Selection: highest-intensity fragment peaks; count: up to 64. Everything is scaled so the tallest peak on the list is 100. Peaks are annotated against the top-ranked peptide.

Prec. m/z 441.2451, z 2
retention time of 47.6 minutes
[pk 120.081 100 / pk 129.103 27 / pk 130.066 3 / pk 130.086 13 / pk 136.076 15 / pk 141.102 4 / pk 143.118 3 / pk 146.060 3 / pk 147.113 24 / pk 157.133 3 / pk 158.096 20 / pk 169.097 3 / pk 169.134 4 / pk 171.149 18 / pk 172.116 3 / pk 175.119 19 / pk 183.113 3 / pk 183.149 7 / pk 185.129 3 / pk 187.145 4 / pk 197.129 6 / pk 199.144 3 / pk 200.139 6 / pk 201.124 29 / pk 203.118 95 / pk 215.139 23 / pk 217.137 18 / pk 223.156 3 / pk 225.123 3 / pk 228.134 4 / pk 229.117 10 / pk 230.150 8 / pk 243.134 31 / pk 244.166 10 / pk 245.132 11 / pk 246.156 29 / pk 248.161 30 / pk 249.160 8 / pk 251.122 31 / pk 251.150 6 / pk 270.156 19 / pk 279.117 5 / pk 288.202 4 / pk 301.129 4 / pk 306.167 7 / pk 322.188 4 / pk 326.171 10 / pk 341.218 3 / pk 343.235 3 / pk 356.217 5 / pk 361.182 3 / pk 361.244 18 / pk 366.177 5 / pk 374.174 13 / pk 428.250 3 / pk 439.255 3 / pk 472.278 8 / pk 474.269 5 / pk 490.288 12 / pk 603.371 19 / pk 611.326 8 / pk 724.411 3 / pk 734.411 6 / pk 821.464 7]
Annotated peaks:
ion	m/z
y1 +K	147.113
y2 +T	248.161
y3 +L	361.244
y4 +E	490.288
y5 +I	603.371
y6 +M	734.411
b2 +FM	279.117
y1-18	129.103
y1-17	130.086
y2-18	230.150
y3-18	343.235
y4-18	472.278
a2	251.122
internal IEL	356.217
internal MIE	374.174
imm F	120.081
Best match: FMIELTK
Confidence: 99%
PTMs: none; Chemical formula: C41H68N8O11S; Calculated monoisotopic mass: 880.4728 Da; Mass error: +3.2 ppm; Intensity explained: 39%; From protein: Zinc finger MYM-type protein 4 (ZMYM4, Q5VZL5); Neutral mass: 880.476 Da; Stretches of unproven order: none

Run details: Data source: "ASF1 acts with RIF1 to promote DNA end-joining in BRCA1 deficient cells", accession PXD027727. The sample was taken from Homo sapiens. Experimental condition: strain: HEK293T; material: cells; genotype: overexpression of SFB-tagged ASF1B; treatment: bait: SFB-ASF1B; extract: tandem affinity purification. The digest was prepared with trypsin. The fragmentation method was HCD, and the measurements were made on Q Exactive HF.